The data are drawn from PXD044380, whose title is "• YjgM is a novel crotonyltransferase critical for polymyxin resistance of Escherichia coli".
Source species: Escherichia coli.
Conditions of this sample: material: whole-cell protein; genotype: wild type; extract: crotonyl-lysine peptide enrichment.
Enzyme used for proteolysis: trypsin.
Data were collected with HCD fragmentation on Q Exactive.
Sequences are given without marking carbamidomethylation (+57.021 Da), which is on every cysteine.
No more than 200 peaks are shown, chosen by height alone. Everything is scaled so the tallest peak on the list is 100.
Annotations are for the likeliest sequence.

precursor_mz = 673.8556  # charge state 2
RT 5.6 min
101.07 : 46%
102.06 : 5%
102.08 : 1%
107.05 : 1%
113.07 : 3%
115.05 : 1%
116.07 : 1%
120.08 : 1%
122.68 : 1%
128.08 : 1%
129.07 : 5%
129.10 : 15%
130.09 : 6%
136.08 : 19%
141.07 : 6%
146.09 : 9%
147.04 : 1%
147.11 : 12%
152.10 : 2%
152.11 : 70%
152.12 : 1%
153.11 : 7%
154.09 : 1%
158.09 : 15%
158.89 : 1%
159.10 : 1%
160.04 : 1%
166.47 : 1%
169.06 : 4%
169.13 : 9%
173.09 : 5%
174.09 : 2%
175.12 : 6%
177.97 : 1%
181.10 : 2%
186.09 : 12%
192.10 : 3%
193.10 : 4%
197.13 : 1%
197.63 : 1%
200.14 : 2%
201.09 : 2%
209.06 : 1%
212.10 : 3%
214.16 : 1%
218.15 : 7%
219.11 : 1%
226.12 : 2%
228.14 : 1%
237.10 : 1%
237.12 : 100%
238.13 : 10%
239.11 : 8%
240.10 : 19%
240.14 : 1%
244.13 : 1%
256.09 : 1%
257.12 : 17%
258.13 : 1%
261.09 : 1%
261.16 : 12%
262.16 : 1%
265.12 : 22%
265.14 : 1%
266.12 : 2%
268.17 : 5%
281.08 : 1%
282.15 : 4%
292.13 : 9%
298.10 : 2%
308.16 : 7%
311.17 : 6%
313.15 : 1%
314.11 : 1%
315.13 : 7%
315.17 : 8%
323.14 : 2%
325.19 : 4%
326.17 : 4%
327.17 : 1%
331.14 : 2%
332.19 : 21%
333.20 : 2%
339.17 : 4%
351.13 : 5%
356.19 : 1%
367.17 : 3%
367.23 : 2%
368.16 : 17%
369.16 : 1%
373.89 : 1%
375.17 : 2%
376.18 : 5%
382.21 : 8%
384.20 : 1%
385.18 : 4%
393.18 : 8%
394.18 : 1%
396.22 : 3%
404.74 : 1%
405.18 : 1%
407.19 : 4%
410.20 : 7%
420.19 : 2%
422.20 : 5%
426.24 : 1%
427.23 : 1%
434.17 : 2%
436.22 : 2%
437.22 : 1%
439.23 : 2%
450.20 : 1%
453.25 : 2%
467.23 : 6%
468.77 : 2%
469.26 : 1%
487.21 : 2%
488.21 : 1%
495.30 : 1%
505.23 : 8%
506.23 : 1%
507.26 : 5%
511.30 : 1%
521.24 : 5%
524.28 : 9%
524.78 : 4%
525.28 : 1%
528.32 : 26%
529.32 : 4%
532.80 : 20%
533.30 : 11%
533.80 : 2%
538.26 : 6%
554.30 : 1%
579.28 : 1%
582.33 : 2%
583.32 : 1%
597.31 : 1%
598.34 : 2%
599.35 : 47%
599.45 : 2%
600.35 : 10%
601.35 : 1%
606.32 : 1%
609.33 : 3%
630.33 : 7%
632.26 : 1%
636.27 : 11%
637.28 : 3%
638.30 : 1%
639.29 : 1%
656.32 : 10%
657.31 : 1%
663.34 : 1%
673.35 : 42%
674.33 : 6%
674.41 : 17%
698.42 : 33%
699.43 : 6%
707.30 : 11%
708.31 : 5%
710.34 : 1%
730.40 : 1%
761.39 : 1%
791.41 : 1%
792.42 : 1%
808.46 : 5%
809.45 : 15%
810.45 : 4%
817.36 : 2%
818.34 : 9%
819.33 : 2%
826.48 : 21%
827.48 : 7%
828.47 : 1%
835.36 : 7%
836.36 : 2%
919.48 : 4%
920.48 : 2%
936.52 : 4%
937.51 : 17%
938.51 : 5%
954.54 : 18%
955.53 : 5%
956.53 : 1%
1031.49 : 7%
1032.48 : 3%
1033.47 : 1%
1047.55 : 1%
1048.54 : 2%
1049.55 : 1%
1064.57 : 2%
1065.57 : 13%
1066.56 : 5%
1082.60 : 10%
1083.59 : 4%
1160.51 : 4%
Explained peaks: 147.11: y_1 +K | 218.15: y_2 +A | 332.19: y_3 +N | 528.32: y_4 +K(+68.03) | 599.35: y_5 +A | 698.42: y_6 +V | 826.48: y_7 +Q | 954.54: y_8 +Q | 1082.60: y_9 +Q | 265.12: b_2 +TY | 393.18: b_3 +Q | 521.24: b_4 +Q | 129.10: y_1-H2O | 130.09: y_1-NH3 | 200.14: y_2-H2O | 315.17: y_3-NH3 | 582.33: y_5-NH3 | 809.45: y_7-NH3 | 937.51: y_8-NH3 | 469.26: y_8-NH3++ | 1065.57: y_9-NH3 | 375.17: b_3-H2O | 632.26: b_5-NH3 | 237.12: a_2 | 158.09: int NA-CO | 186.09: int NA | 228.14: int QV | 257.12: int QQ | 268.17: int AK(+68.03) | 292.13: int YQ | 311.17: int K(+68.03)N | 356.19: int QQV | 367.23: int VAK(+68.03) | 382.21: int AK(+68.03)N | 385.18: int QQQ | 420.19: int YQQ | 427.23: int QQVA | 453.25: int AK(+68.03)NA | 495.30: int QVAK(+68.03) | 101.07: immonium Q | 136.08: immonium Y | 102.08: immonium Q 13C | 159.10: int NA-CO 13C | 238.13: a_2 13C | 258.13: int QQ 13C | 266.12: b_2 13C | 333.20: y_3 13C | 394.18: b_3 13C | 529.32: y_4 13C | 600.35: y_5 13C | 601.35: y_5 13C2 | 699.43: y_6 13C | 827.48: y_7 13C | 938.51: y_8-NH3 13C
Proposed sequence: TYQQQVAK(+68.03)NAK
Probability: 99%
Other contenders: none close
Modified residues: crotonylation on K8; Calculated monoisotopic mass: 1345.6990 Da; Mass error: -1.8 ppm; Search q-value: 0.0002; Source protein: Serine hydroxymethyltransferase (glyA, Q8XA55); Order not fixed by the main ion series: T1-Y2